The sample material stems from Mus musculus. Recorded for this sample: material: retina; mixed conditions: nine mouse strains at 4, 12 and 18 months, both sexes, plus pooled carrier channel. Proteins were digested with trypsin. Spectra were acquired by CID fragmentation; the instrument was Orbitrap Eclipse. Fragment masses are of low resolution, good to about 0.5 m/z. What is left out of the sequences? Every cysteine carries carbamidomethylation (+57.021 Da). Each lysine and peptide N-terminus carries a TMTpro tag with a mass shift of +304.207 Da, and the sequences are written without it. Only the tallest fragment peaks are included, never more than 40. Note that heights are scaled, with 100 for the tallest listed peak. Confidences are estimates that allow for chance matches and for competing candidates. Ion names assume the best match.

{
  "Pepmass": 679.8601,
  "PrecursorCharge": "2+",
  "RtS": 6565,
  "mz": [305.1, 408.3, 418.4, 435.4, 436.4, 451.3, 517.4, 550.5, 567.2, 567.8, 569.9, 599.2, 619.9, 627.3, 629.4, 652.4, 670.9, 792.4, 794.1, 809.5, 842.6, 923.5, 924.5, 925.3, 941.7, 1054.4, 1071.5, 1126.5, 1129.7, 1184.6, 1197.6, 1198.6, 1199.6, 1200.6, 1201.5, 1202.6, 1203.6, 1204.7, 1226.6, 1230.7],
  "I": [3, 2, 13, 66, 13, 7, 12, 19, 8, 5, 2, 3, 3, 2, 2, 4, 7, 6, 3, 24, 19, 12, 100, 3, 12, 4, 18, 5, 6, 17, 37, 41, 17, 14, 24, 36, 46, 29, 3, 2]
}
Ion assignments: y3 at 435.4, y4 at 550.5, y6 at 792.4, y7 at 923.5, b2 at 567.2, b4 at 809.5, b5 at 924.5, b6 at 1071.5, b7 at 1184.6, y3-NH3 at 418.4, a1 at 408.3, a3 at 652.4, parent-H2O++ at 670.9, b5 M+1 at 925.3
Top hit: MMLEDFIR
How sure: 0.99
Could also be: none in contention
Calculated monoisotopic mass: 1357.7059 Da; Mass error: -0.2 ppm; Protein: IQ motif and SEC7 domain-containing protein 3 (Iqsec3, Q3TES0); Species: Mus musculus; Order taken from the database: L3-E4